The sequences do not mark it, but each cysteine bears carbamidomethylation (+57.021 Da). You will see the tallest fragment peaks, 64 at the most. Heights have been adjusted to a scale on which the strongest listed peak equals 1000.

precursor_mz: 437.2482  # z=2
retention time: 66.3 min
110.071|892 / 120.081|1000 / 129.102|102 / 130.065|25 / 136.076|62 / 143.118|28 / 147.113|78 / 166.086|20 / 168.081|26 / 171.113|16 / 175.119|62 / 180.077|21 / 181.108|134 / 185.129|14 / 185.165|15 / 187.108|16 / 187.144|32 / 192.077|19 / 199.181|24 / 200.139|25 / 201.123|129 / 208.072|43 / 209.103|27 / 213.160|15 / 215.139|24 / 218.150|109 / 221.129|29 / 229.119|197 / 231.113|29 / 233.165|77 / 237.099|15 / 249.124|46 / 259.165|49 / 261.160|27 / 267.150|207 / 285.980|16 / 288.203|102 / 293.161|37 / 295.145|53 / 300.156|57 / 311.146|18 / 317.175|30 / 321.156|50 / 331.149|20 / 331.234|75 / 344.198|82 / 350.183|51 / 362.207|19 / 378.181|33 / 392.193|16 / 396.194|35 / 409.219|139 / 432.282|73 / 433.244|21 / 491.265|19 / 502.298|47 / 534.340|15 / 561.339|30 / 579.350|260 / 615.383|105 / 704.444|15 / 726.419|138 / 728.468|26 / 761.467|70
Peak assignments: 147.11 = y1 +K, 218.15 = y2 +A, 331.23 = y3 +L, 432.28 = y4 +T, 579.35 = y5 +F, 726.42 = y6 +F, 295.15 = b2 +FF, 129.10 = y1-H2O, 200.14 = y2-H2O, 201.12 = y2-NH3, 561.34 = y5-H2O, 267.15 = a2, 185.13 = internal LA, 187.14 = internal TL-CO, 215.14 = internal TL, 221.13 = internal FT-CO, 231.11 = internal FT-H2O, 249.12 = internal FT, 344.20 = internal FTL-H2O, 362.21 = internal FTL, 378.18 = internal FFT-H2O, 396.19 = internal FFT, 433.24 = internal FTLA, 120.08 = F immonium
Proposed peptide: FFFTLAK
Match confidence: 99%
Monoisotopic mass: 872.4796 Da | Precursor mass error: +2.5 ppm | Explained intensity: 50% | Bond coverage: 6 of 6 | Residues the ladder does not order: none

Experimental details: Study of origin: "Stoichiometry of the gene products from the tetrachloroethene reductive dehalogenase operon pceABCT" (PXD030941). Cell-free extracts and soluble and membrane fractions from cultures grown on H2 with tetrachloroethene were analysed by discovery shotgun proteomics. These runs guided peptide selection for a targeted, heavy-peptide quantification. Peptides were produced with trypsin as the protease. Source instrument: Orbitrap Exploris 480.